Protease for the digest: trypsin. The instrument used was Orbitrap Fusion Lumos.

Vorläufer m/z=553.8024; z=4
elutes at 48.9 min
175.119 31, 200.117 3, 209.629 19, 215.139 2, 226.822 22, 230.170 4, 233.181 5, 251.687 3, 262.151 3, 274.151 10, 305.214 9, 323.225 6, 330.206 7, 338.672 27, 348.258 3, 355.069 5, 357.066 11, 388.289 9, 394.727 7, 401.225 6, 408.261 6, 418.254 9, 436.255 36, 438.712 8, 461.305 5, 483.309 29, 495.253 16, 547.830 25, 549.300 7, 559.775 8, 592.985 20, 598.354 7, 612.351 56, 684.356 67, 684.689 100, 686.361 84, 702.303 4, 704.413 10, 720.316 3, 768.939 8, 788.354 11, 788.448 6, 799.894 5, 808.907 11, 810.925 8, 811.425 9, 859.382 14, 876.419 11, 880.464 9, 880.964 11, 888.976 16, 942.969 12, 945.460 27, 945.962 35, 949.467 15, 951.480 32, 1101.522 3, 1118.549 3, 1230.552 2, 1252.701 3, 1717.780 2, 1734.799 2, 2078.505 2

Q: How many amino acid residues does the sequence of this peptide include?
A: A total of 13 residues.

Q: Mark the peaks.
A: {"b5^2": 612.35, "b1": 436.26, "y1": 175.12, "b3^2": 483.31, "y5^2": 338.67, "b4^2": 547.83, "y12^3": 592.99, "y3^2": 209.63, "y8^2": 495.25, "y12^2": 888.98, "y7": 876.42, "y12-NH3^2+i": 880.96, "y6-NH3": 788.35, "y4^2": 274.15, "b7^2": 704.41, "y12-NH3^2": 880.46, "cleaved tag": 305.21, "y3": 418.25, "y9^2": 559.78, "b8^2": 768.94, "y7^2": 438.71, "precursor-H2O^4": 549.30, "int(PK(+304.21)EE)": 788.45, "a1": 408.26, "y3-NH3": 401.23, "y9": 1118.55, "y9-NH3": 1101.52, "y10-NH3": 1230.55}

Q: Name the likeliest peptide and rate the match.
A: (+304.21)-MPK(+304.21)EELAEEESRR - 0.99

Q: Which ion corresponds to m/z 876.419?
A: Identity of m/z 876.419: y7 - the last 7 residues (AEEESRR), charge 1+.

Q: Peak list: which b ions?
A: b1, b3, b4, b5, b7 and b8.

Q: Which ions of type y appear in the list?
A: y1, y3, y4, y5, y7, y8, y9 and y12.